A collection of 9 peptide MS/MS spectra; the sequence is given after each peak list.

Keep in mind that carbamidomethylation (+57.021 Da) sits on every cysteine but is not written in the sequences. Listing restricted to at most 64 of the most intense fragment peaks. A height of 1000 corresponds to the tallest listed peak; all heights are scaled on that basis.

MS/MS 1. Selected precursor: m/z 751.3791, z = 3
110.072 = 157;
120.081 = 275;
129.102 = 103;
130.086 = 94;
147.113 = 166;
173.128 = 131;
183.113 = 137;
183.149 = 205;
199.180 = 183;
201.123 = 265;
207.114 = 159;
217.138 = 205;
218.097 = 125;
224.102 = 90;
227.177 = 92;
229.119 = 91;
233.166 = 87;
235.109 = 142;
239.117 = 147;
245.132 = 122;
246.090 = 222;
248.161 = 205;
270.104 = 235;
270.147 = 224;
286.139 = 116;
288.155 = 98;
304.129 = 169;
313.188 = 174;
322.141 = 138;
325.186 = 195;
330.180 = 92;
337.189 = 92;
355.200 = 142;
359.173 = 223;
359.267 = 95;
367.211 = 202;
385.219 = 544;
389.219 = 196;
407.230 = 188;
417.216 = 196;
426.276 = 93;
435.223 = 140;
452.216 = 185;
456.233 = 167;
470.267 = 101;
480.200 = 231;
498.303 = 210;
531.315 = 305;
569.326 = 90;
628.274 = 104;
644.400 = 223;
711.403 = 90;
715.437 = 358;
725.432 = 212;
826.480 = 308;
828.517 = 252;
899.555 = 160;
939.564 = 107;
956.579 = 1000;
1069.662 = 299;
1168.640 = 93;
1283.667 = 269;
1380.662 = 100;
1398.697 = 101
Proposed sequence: DGPLNMILDDGGDLTNLIHTK, probability 99%
PTMs: none | Matched intensity: 33% | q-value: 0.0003 | Taxon: Rattus norvegicus
Peak labels:
385.219  y3
826.480  y7
1283.667  y12
270.104  b3
480.200  b5-NH3
359.173  internal LNM
725.432  y6
498.303  y4
248.161  y2
367.211  y3-H2O
325.186  internal PLN
147.113  y1
110.072  imm(H)
286.139  internal GDL
939.564  y8
628.274  b6
129.102  y1-H2O
1398.697  y13
1380.662  y13-H2O
130.086  y1-NH3
1168.640  y11

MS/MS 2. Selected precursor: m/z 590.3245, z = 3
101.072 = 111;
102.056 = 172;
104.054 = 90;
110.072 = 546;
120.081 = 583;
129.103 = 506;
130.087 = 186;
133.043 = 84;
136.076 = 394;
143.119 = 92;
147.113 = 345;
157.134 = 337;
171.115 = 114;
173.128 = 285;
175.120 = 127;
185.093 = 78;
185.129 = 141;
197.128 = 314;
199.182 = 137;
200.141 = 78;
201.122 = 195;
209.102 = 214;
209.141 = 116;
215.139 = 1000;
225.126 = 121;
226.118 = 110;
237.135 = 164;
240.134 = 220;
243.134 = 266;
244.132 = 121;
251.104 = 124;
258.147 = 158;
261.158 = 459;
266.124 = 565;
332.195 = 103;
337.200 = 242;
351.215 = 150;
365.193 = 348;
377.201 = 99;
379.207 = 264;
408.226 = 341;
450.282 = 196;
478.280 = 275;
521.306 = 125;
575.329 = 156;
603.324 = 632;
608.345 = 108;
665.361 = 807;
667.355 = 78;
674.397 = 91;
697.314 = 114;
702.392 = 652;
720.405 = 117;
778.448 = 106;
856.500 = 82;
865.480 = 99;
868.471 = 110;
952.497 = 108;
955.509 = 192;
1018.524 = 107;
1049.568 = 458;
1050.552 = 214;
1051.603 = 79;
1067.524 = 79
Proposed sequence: ELLGAHVPSSLGSLFNK, probability 99%
PTMs: none | Matched intensity: 73% | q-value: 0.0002 | Taxon: Rattus norvegicus
Peak labels:
215.139  a2
665.361  y6
702.392  b7-H2O
603.324  b6-H2O
120.081  imm(F)
266.124  internal GAH
110.072  imm(H)
129.103  y1-H2O
261.158  y2
1049.568  y10
365.193  internal GAHV
147.113  y1
408.226  y3
197.128  internal VP
173.128  internal SL-CO
243.134  b2
379.207  internal LGAH
240.134  internal SLG-H2O
209.102  internal AH
201.122  internal SL
130.087  y1-NH3
102.056  a1
237.135  internal HV
258.147  internal SLG
521.306  y4
225.126  b2-H2O
244.132  y2-NH3
720.405  b7
209.141  internal HV-CO
171.115  internal LG
608.345  y5
952.497  y9
778.448  y7
865.480  y8
143.119  internal LG-CO
185.093  internal PS

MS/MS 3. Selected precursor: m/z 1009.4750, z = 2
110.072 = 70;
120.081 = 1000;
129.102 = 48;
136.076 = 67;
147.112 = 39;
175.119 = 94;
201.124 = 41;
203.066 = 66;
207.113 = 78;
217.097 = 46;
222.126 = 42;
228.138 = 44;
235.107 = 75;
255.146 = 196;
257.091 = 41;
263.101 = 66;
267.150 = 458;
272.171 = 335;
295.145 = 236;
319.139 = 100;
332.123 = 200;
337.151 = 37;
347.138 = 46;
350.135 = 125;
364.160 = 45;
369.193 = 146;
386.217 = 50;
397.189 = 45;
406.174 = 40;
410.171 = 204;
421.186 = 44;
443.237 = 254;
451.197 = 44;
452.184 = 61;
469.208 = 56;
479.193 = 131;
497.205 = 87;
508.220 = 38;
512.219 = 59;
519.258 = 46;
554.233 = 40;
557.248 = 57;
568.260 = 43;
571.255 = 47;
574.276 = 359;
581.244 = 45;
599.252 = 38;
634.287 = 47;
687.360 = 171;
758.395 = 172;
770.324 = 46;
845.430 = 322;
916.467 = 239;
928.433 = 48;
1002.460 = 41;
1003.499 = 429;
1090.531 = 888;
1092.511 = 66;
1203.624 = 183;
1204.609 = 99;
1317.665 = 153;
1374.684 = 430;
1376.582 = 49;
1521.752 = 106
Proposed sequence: FFDSFGNLSSASAIMGNPR, probability 99%
PTMs: none | Matched intensity: 84% | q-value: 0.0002
Peak labels:
120.081  imm(F)
1090.531  y11
267.150  a2
1374.684  y14
1003.499  y10
574.276  y5
272.171  y2
845.430  y8
443.237  y4
916.467  y9
295.145  b2
410.171  b3
332.123  internal FDS-H2O
255.146  y2-NH3
1203.624  y12
758.395  y7
687.360  y6
1317.665  y13
369.193  y3-NH3
479.193  b4-H2O
350.135  internal FDS
1521.752  y15
319.139  internal FGN
175.119  y1
497.205  b4
207.113  internal SF-CO
235.107  internal SF
263.101  internal FD
203.066  internal DS
557.248  y5-NH3
469.208  a4
386.217  y3
217.097  internal SF-H2O
201.124  internal LS
406.174  internal SFGN

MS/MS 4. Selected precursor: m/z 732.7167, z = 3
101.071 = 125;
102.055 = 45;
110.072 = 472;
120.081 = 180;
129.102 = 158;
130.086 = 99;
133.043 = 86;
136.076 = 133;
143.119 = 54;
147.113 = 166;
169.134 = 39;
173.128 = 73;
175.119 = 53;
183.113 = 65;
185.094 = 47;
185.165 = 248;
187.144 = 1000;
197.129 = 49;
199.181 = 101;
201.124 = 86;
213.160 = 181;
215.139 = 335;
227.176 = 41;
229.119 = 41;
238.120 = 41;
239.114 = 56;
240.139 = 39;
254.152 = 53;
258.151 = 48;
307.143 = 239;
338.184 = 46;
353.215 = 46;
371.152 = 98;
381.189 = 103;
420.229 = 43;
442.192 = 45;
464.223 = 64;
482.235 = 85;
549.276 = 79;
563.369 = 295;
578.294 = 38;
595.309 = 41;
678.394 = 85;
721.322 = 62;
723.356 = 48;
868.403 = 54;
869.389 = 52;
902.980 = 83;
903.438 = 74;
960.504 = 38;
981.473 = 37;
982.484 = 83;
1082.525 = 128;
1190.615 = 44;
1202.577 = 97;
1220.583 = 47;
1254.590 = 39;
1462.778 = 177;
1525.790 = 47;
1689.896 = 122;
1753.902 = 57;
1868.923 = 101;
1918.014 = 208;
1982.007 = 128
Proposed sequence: TLLDIDNTRM[Oxidation]TLDDFRIK, probability 90%
PTMs: oxidation on M10 | Matched intensity: 42% | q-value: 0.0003 | Taxon: Homo sapiens
Peak labels:
187.144  a2
215.139  b2
563.369  y4
1918.014  y16-CH4SO
120.081  imm(F)
147.113  y1
129.102  y1-H2O
1982.007  y16
1689.896  y14-CH4SO
1868.923  y15
130.086  y1-NH3
678.394  y5
1753.902  y14
197.129  b2-H2O
1525.790  y12

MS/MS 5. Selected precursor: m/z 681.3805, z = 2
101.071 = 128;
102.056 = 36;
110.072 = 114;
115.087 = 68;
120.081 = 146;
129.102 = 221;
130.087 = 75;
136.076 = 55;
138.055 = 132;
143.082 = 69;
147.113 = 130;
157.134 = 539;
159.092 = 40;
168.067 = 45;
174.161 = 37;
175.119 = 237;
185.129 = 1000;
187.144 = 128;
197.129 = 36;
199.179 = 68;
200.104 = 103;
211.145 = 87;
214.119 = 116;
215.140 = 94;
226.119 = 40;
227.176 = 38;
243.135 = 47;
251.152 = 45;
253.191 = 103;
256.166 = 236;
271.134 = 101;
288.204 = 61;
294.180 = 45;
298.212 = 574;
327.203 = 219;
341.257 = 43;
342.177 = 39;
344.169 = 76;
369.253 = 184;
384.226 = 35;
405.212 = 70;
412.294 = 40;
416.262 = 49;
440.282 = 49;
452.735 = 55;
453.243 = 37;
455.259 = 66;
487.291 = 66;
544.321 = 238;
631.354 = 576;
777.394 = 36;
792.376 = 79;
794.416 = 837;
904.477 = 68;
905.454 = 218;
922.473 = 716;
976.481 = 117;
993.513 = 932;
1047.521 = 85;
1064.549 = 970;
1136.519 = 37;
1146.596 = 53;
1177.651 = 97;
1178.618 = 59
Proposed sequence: ALIAAQYSGAQIR, probability 99%
PTMs: none | Matched intensity: 75% | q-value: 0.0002
Peak labels:
185.129  b2
1064.549  y10
993.513  y9
794.416  y7
922.473  y8
631.354  y6
298.212  b3
157.134  a2
544.321  y5
175.119  y1
256.166  internal IAA
905.454  y8-NH3
369.253  b4
101.071  imm(Q)
976.481  y9-NH3
200.104  internal AQ
1047.521  y10-NH3
143.082  internal AA
199.179  internal LI-CO
115.087  internal AA-CO
288.204  y2
452.735  y8-H2O^2+
136.076  imm(Y)
440.282  b5
416.262  y3
341.257  a4
412.294  a5
227.176  internal LI
777.394  y7-NH3
384.226  internal IAAQ

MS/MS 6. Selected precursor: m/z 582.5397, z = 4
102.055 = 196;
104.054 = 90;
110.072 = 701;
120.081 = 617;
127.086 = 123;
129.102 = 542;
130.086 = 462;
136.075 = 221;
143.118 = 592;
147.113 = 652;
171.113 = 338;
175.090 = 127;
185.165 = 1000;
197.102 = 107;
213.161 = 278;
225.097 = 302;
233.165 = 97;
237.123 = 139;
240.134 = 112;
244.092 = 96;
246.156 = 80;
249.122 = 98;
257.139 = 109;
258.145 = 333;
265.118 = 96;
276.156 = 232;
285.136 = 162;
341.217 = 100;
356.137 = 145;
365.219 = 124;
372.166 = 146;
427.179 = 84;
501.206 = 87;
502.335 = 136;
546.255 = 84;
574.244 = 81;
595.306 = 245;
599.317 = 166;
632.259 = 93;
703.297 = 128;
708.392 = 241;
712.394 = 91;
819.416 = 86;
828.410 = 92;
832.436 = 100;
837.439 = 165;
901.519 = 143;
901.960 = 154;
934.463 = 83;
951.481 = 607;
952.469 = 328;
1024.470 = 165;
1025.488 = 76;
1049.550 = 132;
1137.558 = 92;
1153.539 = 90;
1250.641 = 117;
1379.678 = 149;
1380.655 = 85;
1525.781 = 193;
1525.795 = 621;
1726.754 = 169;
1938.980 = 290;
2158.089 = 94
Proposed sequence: VAMSHFEPSEYIRYDLLEK, probability 90%
PTMs: none | Matched intensity: 46% | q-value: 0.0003 | Taxon: Rattus norvegicus
Peak labels:
110.072  imm(H)
147.113  y1
1525.795  y12
120.081  imm(F)
143.118  a2
129.102  y1-H2O
130.086  y1-NH3
171.113  b2
258.145  y2-H2O
1938.980  y15
276.156  y2
136.075  imm(Y)
102.055  imm(E)
372.166  internal SHF
356.137  internal MSH
104.054  imm(M)
819.416  y13-NH3^2+
427.179  internal AMSH

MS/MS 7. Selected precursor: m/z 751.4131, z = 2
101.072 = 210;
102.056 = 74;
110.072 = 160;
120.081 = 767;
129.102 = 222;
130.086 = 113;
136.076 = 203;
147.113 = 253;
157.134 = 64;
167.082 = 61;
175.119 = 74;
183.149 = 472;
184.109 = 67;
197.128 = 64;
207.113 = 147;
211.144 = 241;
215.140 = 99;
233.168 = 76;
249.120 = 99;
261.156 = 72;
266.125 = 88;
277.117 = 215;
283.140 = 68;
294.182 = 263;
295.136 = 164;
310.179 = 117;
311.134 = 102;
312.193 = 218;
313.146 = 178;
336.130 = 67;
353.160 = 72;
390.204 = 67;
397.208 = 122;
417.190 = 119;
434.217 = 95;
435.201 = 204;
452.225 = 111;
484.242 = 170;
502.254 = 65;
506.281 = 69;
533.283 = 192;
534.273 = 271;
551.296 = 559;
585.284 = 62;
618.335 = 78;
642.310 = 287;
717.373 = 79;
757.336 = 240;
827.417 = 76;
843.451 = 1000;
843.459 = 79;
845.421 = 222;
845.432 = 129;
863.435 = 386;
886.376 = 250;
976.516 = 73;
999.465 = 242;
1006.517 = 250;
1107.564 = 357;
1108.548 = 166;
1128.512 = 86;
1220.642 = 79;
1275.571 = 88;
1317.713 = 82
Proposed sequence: LAPITYPQGLAMAR, probability 99%
PTMs: none | Matched intensity: 21% | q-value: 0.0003 | Taxon: Rattus norvegicus
Peak labels:
843.451  y8
1107.564  y10
1006.517  y9
101.072  imm(Q)
136.076  imm(Y)
1317.713  y12
1220.642  y11
618.335  y6
175.119  y1
157.134  a2

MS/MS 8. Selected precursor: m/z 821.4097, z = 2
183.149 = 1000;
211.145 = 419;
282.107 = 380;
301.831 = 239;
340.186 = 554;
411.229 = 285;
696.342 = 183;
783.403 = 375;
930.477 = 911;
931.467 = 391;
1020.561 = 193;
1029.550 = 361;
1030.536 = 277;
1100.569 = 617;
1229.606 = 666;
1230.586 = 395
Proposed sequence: DSPIEAVFSYLTGSR, probability 90%
PTMs: none | Matched intensity: 77% | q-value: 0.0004 | Taxon: Rattus norvegicus
Peak labels:
183.149  internal PI-CO
930.477  y8
1229.606  y11
1100.569  y10
340.186  internal PIE
211.145  internal PI
282.107  b3-H2O
783.403  y7
1029.550  y9
411.229  internal PIEA

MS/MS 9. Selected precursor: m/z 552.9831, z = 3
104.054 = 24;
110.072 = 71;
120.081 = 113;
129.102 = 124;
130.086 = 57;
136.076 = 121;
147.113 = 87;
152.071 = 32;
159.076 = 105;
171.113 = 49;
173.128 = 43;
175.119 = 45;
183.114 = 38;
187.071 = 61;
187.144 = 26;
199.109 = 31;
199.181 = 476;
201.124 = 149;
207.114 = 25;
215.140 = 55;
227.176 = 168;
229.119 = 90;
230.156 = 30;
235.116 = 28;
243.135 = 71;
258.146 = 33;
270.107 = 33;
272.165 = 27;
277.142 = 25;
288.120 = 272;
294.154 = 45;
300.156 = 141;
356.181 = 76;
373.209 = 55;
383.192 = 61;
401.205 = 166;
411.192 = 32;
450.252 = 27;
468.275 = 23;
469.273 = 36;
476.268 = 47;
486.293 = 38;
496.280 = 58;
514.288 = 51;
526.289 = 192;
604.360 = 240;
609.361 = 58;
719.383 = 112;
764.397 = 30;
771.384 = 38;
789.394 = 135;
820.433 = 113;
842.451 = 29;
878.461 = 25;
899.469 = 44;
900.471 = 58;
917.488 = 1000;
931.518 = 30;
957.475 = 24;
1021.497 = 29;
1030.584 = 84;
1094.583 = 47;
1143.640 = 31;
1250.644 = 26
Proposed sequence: LLTGELLPTDGMIRK, probability 99%
PTMs: none | Matched intensity: 67% | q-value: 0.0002
Peak labels:
917.488  y8
199.181  a2
288.120  internal TGE
604.360  y5
227.176  b2
401.205  internal LTGE
300.156  internal GEL
129.102  y1-H2O
820.433  y7
719.383  y6
159.076  internal TG
147.113  y1
1030.584  y9
243.135  internal EL
187.071  internal GE
496.280  b5-H2O
609.361  b6-H2O
900.471  y8-NH3
130.086  y1-NH3
215.140  internal LT
514.288  b5
171.113  internal PT-CO
899.469  y8-H2O
486.293  a5
270.107  internal TGE-H2O
199.109  internal PT
1143.640  y10
187.144  internal LT-CO
104.054  imm(M)

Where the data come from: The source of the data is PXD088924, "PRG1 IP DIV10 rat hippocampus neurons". Material from Rattus norvegicus was analysed. Protein digestion was performed with trypsin. The data come from Q Exactive HF-X. Note that fragments of known charge are reported as if singly charged.